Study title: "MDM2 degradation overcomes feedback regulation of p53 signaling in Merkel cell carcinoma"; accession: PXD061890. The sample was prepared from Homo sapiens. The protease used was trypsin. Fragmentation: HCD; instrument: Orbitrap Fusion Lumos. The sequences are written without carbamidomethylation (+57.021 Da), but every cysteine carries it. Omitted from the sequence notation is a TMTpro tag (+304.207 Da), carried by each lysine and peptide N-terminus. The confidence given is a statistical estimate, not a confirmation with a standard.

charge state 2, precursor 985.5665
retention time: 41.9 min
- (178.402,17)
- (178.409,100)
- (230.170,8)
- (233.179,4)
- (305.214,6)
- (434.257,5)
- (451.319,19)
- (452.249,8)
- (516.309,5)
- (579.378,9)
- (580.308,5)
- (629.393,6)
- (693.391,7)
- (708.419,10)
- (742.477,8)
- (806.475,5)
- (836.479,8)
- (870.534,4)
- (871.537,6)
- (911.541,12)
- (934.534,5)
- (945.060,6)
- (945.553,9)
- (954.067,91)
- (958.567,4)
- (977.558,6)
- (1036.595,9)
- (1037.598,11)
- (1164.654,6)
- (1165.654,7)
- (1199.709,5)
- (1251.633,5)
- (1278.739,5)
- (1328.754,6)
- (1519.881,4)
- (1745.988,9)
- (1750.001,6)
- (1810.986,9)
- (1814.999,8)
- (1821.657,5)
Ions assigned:
- 451.319: y1+ +K
- 579.378: y2+ +Q
- 708.419: y3+ +E
- 836.479: y4+ +Q
- 1036.595: y6+ +SL
- 1164.654: y7+ +Q
- 452.249: b1+ +M(+15.99)
- 580.308: b2+ +Q
- 693.391: b3+ +L
- 806.475: b4+ +L
- 934.534: b5+ +Q
- 516.309: b2-CH4SO+
- 629.393: b3-CH4SO+
- 742.477: b4-CH4SO+
- 870.534: b5-CH4SO+
- 305.214: cleaved tag
- 1165.654: y7+ 13C
Proposed peptide: M(+15.99)QLLQSLQEQK 99%
PTMs: oxidation on M1
Share of listed intensity explained: 27%
Bond coverage: 9 of 10
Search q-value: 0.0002
Organism: Homo sapiens